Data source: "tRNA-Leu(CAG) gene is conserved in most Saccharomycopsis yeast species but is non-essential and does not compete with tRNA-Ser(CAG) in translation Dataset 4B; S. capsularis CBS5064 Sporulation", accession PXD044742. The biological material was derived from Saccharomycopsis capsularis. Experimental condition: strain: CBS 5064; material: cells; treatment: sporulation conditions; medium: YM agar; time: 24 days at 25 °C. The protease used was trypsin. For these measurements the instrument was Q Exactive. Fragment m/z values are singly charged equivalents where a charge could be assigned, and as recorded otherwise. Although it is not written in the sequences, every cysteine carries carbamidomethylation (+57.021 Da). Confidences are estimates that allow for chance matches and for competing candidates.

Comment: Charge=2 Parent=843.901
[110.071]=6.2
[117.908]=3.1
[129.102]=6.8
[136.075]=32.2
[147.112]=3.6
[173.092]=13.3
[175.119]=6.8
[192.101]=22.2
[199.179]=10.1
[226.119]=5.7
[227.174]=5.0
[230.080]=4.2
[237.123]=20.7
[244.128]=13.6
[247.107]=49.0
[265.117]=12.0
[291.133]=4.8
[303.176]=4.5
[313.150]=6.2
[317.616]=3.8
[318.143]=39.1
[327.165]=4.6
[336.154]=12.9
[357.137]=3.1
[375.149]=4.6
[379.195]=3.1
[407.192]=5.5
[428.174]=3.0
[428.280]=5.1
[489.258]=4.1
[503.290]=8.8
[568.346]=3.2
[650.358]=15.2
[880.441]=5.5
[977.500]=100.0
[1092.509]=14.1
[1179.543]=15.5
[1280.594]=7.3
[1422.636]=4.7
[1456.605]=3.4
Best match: YTAATSDPTEFSLQR 0.99
Mods: none
Calculated monoisotopic mass: 1685.7897 Da
Intensity explained: 76%
Bond coverage: 10 of 14
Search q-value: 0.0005
Residues whose order the peaks leave open: Y1-T2, S6-D7, T9-E10, S12-L13
Fragment ions: {"136.075": "imm. Y", "173.092": "internal TA", "175.119": "y1", "226.119": "internal TAA-H2O", "237.123": "a2", "244.128": "internal TAA", "247.107": "b2-H2O", "265.117": "b2", "303.176": "y2", "318.143": "b3-H2O", "336.154": "b3", "375.149": "internal ATSD", "379.195": "a4", "407.192": "b4", "489.258": "y8++", "503.290": "y4", "650.358": "y5", "880.441": "y7", "977.500": "y8", "1179.543": "y10", "1280.594": "y11"}